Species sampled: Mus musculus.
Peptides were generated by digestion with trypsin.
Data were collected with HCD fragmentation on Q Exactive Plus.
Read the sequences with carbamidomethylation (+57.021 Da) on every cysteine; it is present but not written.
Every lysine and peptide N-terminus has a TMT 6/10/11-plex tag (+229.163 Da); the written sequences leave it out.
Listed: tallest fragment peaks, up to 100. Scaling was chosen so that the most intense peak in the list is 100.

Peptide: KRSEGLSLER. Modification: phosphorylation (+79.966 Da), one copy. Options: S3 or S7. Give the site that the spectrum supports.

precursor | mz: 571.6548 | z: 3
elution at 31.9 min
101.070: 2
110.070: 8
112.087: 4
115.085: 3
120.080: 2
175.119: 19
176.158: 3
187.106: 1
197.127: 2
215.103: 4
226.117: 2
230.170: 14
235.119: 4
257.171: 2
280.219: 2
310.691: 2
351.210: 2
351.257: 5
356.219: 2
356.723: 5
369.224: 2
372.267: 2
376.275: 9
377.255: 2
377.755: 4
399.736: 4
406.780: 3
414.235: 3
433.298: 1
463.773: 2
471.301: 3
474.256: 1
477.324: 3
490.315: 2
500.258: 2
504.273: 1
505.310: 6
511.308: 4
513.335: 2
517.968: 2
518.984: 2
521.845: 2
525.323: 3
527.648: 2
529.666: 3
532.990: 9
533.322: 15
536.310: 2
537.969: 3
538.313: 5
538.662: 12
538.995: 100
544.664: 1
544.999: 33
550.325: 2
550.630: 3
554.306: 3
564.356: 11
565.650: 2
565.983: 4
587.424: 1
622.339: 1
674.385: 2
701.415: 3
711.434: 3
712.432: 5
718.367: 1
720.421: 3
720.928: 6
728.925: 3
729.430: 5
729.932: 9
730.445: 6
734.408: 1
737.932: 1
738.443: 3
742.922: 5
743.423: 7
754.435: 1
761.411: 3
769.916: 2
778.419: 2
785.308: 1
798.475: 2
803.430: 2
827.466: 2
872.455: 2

Supporting ion data: y4 at 504.273, y6 at 674.385 and y7 at 803.430. Fit: S3, not S7. S3 is the site: KRS[Phospho]EGLSLER.

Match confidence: probable
Peak labels: prec-H3PO4^3+ at 539.00, y1 at 175.12, whole tag at 230.17, b9-H3PO4^2+ at 720.93, prec-NH3^3+ at 565.98, immonium R-NH3 at 112.09, b3-H3PO4^2+ at 406.78, b4-H3PO4^2+ at 471.30, b9-NH3^2+ at 761.41, y8-H3PO4 at 872.46, y7 at 803.43, b2^2+ at 372.27, y6 at 674.39, b9^2+ at 769.92, prec-H2O^3+ at 565.65, y4 at 504.27, b1 at 587.42